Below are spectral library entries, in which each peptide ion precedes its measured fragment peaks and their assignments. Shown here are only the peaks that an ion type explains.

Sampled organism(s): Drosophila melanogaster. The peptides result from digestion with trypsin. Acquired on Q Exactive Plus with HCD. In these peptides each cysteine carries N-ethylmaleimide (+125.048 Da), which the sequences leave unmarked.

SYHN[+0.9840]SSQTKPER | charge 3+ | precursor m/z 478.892
110.072 421 imm. H
136.076 51 imm. Y
175.119 188 y1
223.108 502 a2
230.150 67 int(TK)
251.103 51 b2
253.093 90 int(HN[+0.9840])
370.152 126 b3-18
388.162 124 b3
395.527 999 y10(3+)
401.215 586 y3
423.229 72 y7(2+)
449.881 90 y11(3+)
466.744 276 y8(2+)
472.889 94 precursor-18(3+)
515.253 59 y9-18(2+)
524.258 534 y9(2+)
529.310 116 y4
583.781 87 y10-18(2+)
592.787 380 y10(2+)
630.358 161 y5
932.478 49 y8
Posterior probability: 99%